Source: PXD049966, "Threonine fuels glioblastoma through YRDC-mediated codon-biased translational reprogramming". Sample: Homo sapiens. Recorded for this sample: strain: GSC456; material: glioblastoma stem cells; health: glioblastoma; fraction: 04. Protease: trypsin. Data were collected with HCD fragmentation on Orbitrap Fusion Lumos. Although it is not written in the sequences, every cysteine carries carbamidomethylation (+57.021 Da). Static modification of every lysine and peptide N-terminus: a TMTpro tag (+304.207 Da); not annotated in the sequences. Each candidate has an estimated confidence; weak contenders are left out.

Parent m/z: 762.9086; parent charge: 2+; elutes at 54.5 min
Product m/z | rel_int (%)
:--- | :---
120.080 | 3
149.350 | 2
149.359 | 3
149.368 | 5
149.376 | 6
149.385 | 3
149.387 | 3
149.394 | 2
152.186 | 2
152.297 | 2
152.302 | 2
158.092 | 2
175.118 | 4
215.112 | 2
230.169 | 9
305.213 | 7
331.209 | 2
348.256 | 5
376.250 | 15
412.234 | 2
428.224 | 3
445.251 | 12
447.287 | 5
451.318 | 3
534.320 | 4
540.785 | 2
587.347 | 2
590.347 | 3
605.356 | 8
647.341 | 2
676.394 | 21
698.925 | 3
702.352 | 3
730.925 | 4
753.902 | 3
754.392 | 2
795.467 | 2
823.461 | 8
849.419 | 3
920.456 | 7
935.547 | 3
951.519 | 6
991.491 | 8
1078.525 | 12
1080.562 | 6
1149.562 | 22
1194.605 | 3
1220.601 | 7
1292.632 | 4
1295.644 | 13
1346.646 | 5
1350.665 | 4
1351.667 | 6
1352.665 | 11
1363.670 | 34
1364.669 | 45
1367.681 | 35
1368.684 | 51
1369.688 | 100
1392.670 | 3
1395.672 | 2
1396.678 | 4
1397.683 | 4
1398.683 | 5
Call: AASAAFQENVGR
Conf.: very strong, 99%
PTMs: only the fixed ones
Monoisotopic mass: 1523.8017 Da
Precursor error: +0.6 ppm
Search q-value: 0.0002
From protein: Tubulin-specific chaperone D (TBCD, Q9BTW9)
Location: 509-520
Species: Homo sapiens
Observed mass: 1523.803 Da
Order taken from the database: V10-G11
Explained peaks:
- 1149.56: y11
- 676.39: b5
- 376.25: b1
- 445.25: y4
- 1078.53: y10
- 823.46: b6
- 605.36: b4
- 991.49: y9
- 305.21: cleaved tag
- 920.46: y8
- 951.52: b7
- 1080.56: b8
- 348.26: a1
- 447.29: b2
- 175.12: y1
- 534.32: b3
- 1194.61: b9
- 753.90: precursor-H2O^2+
- 849.42: y7
- 428.22: y4-NH3
- 120.08: immonium F
- 702.35: y6
- 754.39: precursor-NH3^2+
- 158.09: y1-NH3
- 331.21: y3
- 587.35: b4-H2O
- 215.11: y2-NH3
- 795.47: a6